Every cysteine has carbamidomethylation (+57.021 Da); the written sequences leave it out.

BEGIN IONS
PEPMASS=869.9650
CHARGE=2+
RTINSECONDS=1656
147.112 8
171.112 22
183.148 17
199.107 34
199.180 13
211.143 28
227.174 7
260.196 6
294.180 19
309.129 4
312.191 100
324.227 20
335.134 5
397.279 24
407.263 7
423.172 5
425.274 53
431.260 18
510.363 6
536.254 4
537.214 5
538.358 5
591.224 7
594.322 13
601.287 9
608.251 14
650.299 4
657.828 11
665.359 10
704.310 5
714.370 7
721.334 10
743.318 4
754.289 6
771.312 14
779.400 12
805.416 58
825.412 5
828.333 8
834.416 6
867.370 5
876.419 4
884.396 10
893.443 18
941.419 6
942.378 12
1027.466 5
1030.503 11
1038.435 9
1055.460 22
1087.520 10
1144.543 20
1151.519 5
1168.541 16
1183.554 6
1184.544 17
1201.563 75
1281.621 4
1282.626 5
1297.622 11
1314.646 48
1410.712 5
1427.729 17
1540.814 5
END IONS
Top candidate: TPIIIGGGHNNAYGNIK
Probability correct: 0.90
Alternatives: none close
PTMs: none; Elemental formula: C77H123N23O23; Theoretical neutral mass: 1737.9162 Da; Protein match: Arginase/agmatinase/formiminoglutamase (Fjoh_4572, A5FB51); Organism: Flavobacterium johnsoniae; Order not shown by the fragments: T1-P2, G14-N15
Fragment matches: 147.11 y1; 171.11 a2; 183.15 PI-CO internal; 199.11 b2; 199.18 II-CO internal; 211.14 PI internal; 227.17 II internal; 260.20 y2; 294.18 b3-H2O; 309.13 GHN internal; 312.19 b3; 324.23 PII internal; 335.13 YGN internal; 397.28 a4; 407.26 b4-H2O; 423.17 GHNN internal; 425.27 b4; 431.26 y4; 510.36 a5; 538.36 b5; 594.32 y5; 601.29 y12^2; 657.83 y13^2; 665.36 y6; 714.37 y14^2; 779.40 y7; 876.42 y8-NH3; 893.44 y8; 1030.50 y9; 1087.52 y10; 1144.54 y11; 1184.54 y12-NH3; 1201.56 y12; 1297.62 y13-NH3; 1314.65 y13; 1410.71 y14-NH3; 1427.73 y14; 1540.81 y15

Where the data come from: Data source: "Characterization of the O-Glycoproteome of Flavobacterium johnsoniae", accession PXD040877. Organism: Flavobacterium johnsoniae UW101. Recorded for this sample: strain: UW101; material: soluble fraction; extract: SDS-PAGE gel bands, trypsin digest. Cleavage enzyme: trypsin. Instrument: Orbitrap Fusion Lumos.